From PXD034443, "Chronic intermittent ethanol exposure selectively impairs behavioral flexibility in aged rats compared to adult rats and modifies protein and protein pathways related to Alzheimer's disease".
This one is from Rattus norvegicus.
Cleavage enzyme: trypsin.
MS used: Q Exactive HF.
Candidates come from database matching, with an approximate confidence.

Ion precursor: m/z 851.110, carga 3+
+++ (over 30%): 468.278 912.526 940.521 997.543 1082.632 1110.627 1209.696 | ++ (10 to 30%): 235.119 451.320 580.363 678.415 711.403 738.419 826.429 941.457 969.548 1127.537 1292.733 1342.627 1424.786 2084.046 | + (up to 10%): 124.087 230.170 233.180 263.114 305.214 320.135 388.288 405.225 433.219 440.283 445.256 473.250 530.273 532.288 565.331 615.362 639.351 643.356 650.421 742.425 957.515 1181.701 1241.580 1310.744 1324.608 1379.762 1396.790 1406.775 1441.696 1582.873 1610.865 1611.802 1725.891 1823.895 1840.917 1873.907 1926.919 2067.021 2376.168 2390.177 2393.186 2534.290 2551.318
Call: (tmtpro)-YPIE(-h2o)HGIITNWDDMEK(tmtpro)
Chance of being right: 80%
Also possible: something unlisted (20%)
Observed mass: 2550.308 Da
Marked peaks: intact tag (305.21); a1 (440.28); y1 (451.32); b1 (468.28); b2 (565.33); y2 (580.36); a3 (650.42); b3 (678.42); y3 (711.40); y4 (826.43); y5 (941.46); y6 (1127.54); a8 (1181.70); b8 (1209.70); y7 (1241.58); b9-H2O (1292.73); b9 (1310.74); y8-H2O (1324.61); y8 (1342.63); a10 (1396.79); b10-H2O (1406.78); b10 (1424.79); a11 (1582.87); b11 (1610.87); b12 (1725.89); b13-NH3 (1823.90); b13 (1840.92); y13 (1873.91); y15-NH3 (2067.02); y15 (2084.05); prec (2551.32)